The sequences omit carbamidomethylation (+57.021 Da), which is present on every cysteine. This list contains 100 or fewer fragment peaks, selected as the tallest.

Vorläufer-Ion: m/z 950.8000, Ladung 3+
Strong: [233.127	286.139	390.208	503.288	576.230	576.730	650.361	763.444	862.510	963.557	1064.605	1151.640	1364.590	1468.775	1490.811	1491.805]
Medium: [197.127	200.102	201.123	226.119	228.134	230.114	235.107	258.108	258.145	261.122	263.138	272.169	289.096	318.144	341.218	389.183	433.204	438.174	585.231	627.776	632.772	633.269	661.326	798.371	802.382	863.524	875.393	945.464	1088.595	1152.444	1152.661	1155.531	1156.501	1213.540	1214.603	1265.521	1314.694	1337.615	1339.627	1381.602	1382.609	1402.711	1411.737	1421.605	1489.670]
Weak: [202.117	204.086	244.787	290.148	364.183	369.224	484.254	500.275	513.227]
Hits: {"QCQDSLGHQDLVGPYSTTVLFISQR as its M+1 isotope": "85%"}
Mods: only the fixed ones
Calculated monoisotopic mass: 2848.3814 Da
Intensity explained: 63%
Backbone bonds with an ion: 13 of 24
Source protein: Fibronectin type-III domain-containing protein 3A (FNDC3A, Q9Y2H6)
Residues: 1123-1147
Precursor neutral mass: 2849.378 Da (M+1 peak)
Assigned peaks: {"1468.775": "y13", "763.444": "y6", "650.361": "y5", "1364.590": "b12-NH3", "1064.605": "y9", "233.127": "int PY-CO", "576.730": "b10-H2O++ isotope", "862.510": "y7", "390.208": "y3", "963.557": "y8", "576.230": "b10-H2O++", "1151.640": "y10", "503.288": "y4", "1265.521": "b11-NH3", "1152.444": "b10-NH3", "1411.737": "y12", "1382.609": "b12 isotope", "261.122": "int PY", "1421.605": "b13-NH3", "1381.602": "b12", "1314.694": "y11", "289.096": "b2", "318.144": "int GPY", "201.123": "int SL", "585.231": "b10++", "633.269": "b11-NH3++", "258.145": "int SLG", "438.174": "int GHQD", "632.772": "b11-H2O++"}

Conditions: The sample is from Homo sapiens. Sample details: material: cultured cells; medium: RPMI 1640 with 10% fetal calf serum. Digestion of the proteins employed trypsin. Method used for fragmentation: HCD.